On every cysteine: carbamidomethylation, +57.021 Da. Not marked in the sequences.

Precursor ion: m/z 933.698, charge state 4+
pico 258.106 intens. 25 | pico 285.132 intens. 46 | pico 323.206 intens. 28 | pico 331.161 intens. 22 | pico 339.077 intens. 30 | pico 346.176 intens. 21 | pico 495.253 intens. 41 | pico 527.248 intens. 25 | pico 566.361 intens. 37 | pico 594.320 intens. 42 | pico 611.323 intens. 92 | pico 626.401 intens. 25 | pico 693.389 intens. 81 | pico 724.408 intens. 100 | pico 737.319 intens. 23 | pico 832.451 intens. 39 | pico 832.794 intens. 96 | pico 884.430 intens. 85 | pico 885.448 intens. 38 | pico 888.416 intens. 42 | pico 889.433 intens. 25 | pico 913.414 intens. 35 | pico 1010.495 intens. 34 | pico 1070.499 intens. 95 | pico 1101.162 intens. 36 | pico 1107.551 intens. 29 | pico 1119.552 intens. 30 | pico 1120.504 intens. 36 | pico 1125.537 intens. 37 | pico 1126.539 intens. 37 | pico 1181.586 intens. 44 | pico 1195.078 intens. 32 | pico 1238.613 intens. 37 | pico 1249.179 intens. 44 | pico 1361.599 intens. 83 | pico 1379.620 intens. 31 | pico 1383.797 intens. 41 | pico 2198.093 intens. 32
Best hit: FHVNLLCGEEQGSDAALHFNPRLDTSEVVFNSK via the M+1 peak
Confidence: unlikely, 35%
Runners-up: FHVNLLCGEEQ(deam)GSDAALHFNPRLDTSEVVFNSK [unlikely, 20%]; FHVNLLCGEEQGSDAALHFN(deam)PRLDTSEVVFNSK [unlikely, 15%]; FHVNLLCGEEQGSDAALHFNPR(cit)LDTSEVVFNSK [unlikely, 15%]
Protein: Galectin-7 (LGALS7, P47929)
Location: 33-65
Identified fragments for the first candidate: 258.11 int EQ | 285.13 b2 | 331.16 y3-17 | 495.25 y4 | 594.32 y5 | 611.32 b5 | 693.39 y6 | 724.41 b6 | 884.43 b7 | 1010.50 y9 | 1070.50 b9 | 1120.50 b20^2 | 1125.54 y10 | 1126.54 y10 iso1 | 1238.61 y11

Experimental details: The sample was prepared from Homo sapiens. Protein digestion was performed with trypsin. How were the ions fragmented? By HCD.